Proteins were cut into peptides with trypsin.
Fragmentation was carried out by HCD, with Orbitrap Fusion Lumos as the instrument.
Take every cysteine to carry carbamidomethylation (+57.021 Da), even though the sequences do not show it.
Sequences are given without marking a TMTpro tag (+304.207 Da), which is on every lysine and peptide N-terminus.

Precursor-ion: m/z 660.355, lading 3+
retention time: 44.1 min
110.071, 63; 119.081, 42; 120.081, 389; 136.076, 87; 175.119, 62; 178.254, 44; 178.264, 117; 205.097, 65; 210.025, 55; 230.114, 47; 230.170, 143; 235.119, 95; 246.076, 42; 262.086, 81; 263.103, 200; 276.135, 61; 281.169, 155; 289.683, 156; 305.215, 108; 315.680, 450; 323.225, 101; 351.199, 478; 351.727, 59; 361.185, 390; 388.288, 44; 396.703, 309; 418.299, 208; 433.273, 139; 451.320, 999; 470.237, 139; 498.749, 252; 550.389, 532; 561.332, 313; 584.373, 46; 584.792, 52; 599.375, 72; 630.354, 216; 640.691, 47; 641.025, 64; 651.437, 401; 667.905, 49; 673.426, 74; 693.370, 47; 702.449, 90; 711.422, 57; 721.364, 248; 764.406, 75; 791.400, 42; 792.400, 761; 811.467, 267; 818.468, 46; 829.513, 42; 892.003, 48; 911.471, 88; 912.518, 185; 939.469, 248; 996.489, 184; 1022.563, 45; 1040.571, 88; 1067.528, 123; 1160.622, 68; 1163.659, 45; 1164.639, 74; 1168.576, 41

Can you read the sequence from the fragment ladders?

Neutral mass 1978.043 Da (precursor m/z 660.355, 3+).

From the C-terminus, the y series, with water plus one proton (19.018) as its origin:
y1 451.320: +432.302 = K(+304.21)
y2 550.389: +99.069 = V
y3 651.437: +101.048 = T
y4 811.467: +160.030 = C(+57.02)
y5 912.518: +101.051 = T
y ion 1040.571: +128.053 = a gap that may be Q, or A + G (this step gives no order)
Remaining mass between the last y ion and MH+: 938.48 = an open gap

Here is the b series, read from the N-terminus and starting from a proton (1.007):
b ion 433.273: +432.266 = a gap that may be Q, or A + G, after taking off the terminal +304.21 (this step gives no order)
b ion 561.332: +128.059 = Q
b ion 721.364: +160.032 = C(+57.02)
b ion 792.400: +71.036 = A
b ion 939.469: +147.069 = F
b ion 996.489: +57.020 = G
b ion 1067.528: +71.039 = A
b ion 1168.576: +101.048 = T

Reading, N- to C-terminus: <gap 432.266>QCAFGATCTVK (unresolved stretches are given as masses).

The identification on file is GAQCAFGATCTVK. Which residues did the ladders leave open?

The gap of 432.266 is (+304.21)-GA, calculated 432.266.
Peptide mass: 1978.026 Da (calculated).

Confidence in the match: 0.90
Annotated peaks:
120.081: Imm-F
205.097: internal FG
230.114: internal GAT
262.086: internal TC
276.135: internal AFG
305.215: cleaved tag
433.273: b2
451.320: y1
550.389: y2
561.332: b3
651.437: y3
693.370: a4
721.364: b4
764.406: a5
792.400: b5
811.467: y4
911.471: a6
912.518: y5
939.469: b6
996.489: b7
1022.563: y7-H2O
1040.571: y7
1067.528: b8
1168.576: b9